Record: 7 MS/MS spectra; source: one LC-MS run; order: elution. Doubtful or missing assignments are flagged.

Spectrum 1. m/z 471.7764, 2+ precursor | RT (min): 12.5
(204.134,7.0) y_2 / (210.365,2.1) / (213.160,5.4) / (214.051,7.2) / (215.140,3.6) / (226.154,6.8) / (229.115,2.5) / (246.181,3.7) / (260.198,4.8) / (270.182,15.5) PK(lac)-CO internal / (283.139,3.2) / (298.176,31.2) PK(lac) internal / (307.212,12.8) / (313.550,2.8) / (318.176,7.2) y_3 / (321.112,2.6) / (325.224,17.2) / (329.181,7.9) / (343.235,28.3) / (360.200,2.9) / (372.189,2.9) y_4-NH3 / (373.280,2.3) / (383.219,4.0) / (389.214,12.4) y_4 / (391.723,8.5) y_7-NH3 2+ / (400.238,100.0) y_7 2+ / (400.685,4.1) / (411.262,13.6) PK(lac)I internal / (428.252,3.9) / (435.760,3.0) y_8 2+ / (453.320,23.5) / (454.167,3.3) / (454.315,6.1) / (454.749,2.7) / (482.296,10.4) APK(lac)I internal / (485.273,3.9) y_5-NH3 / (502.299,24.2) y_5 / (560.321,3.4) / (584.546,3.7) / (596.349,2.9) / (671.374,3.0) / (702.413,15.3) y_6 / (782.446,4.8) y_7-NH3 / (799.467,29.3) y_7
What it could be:
  AAPK(lac)IANGK via the M+1 peak (90%)

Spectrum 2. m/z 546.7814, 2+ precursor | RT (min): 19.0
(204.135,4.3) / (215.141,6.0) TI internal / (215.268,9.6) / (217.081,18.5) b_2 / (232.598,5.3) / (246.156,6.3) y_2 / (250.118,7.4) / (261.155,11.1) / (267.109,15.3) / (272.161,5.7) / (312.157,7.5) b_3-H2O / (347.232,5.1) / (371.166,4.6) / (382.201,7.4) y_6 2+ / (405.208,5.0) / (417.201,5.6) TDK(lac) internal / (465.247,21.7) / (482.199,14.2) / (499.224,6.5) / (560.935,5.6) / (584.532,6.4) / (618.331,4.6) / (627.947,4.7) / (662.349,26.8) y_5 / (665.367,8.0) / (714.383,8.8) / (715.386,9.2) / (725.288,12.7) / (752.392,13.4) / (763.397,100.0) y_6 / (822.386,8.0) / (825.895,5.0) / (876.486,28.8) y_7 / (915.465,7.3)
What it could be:
  DTITDK(lac)TAR (85%)

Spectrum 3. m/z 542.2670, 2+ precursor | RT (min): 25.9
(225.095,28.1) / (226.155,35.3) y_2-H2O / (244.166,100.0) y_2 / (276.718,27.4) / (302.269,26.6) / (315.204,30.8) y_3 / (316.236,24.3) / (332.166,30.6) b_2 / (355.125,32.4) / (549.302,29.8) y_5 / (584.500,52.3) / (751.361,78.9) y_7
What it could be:
  MK(lac)SDSFAPK via the M+1 peak (90%)

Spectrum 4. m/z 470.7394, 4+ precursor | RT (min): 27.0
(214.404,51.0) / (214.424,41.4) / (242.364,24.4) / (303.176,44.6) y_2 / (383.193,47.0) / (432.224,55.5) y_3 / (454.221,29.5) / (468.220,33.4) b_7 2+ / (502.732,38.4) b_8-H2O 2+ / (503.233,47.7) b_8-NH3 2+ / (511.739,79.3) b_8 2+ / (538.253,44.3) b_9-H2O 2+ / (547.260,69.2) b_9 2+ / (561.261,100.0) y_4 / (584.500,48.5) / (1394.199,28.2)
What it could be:
  HIK(lac)AM(ox)HESALLEEQR (35%)

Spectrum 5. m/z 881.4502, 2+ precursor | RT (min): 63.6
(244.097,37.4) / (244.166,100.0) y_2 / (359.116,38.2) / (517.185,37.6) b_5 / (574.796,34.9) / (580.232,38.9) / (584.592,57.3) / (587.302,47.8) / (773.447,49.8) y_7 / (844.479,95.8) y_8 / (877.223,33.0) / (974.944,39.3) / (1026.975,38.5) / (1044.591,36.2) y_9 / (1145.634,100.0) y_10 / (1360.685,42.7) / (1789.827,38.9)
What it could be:
  ASNEDVTK(lac)AVDITTPK via the M+1 peak (40%)

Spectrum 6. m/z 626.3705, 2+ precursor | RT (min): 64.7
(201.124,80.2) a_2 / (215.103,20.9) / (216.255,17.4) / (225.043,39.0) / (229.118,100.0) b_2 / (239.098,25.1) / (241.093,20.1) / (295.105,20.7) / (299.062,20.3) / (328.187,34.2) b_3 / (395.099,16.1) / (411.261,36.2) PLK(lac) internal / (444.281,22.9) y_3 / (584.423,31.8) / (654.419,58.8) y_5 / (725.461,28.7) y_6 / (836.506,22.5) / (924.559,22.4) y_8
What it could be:
  DLVAQAPLK(lac)PK (65%)
  DLVAQAPLKPK(lac) (5%)
The peaks do not settle the modification site.

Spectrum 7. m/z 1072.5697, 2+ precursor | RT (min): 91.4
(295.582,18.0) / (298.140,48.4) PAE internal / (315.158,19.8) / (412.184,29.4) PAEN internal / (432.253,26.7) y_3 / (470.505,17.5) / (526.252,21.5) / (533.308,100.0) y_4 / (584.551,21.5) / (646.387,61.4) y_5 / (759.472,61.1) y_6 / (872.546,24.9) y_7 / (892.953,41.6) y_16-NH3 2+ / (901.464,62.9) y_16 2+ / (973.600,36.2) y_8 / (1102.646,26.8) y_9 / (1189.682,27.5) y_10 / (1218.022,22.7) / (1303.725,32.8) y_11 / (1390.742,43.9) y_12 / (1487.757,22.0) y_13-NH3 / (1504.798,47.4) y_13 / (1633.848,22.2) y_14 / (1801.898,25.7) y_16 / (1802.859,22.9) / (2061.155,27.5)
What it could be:
  IDLPAENSNSETIIITGK(lac)R via the M+1 peak (90%)

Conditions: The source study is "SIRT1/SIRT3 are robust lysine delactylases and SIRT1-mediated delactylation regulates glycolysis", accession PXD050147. Species: Homo sapiens. Sample details: strain: HepG2; material: cells; health: hepatoblastoma; genotype: SIRT1 knockout; extract: lysine lactylation peptide enrichment (pan anti-Kla). Digestion enzyme: trypsin. Instrument: Q Exactive HF (fragmentation by HCD).